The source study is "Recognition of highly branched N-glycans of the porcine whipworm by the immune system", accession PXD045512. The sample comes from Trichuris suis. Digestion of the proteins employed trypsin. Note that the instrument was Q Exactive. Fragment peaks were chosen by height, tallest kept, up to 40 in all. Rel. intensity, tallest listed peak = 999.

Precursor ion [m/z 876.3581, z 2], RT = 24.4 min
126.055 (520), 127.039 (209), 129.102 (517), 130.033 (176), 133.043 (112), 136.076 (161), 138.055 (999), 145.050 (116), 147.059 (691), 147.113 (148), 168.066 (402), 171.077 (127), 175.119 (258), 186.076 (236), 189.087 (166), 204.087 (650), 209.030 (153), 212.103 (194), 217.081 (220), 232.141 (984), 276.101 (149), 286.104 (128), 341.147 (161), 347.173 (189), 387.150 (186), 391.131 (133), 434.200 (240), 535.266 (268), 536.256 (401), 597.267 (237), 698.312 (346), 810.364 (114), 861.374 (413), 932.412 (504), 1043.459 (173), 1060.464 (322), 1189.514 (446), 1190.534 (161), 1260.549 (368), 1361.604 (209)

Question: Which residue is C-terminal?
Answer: Arginine, i.e. R.

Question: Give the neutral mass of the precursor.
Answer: Multiplying (m/z − 1.00728) by 2 gives a neutral mass of 1750.702 Da.

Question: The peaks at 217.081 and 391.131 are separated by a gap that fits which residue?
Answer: The difference is 174.050, which corresponds to cysteine (C) with propionamide, residue mass 174.046.

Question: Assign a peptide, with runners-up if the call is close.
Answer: SEC[+71.0371]TAEQAYTYSDGR
Estimated confidence: very likely
Close rivals: none found

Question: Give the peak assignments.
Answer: 136.076: Imm-Y | 175.119: y1 | 189.087: a2 | 217.081: b2 | 232.141: y2 | 276.101: int. C[+71.0371]T | 391.131: b3 | 434.200: y4 | 597.267: y5 | 698.312: y6 | 861.374: y7 | 932.412: y8 | 1060.464: y9 | 1189.514: y10 | 1260.549: y11 | 1361.604: y12

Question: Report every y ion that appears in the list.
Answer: y1, y2, y4, y5, y6, y7, y8, y9, y10, y11 and y12.

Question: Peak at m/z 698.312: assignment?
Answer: m/z 698.312, ion y6, the last 6 residues (TYSDGR), charge 1+.

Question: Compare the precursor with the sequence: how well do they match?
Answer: The mass error is -5.0 ppm, as the calculated m/z is 876.3625.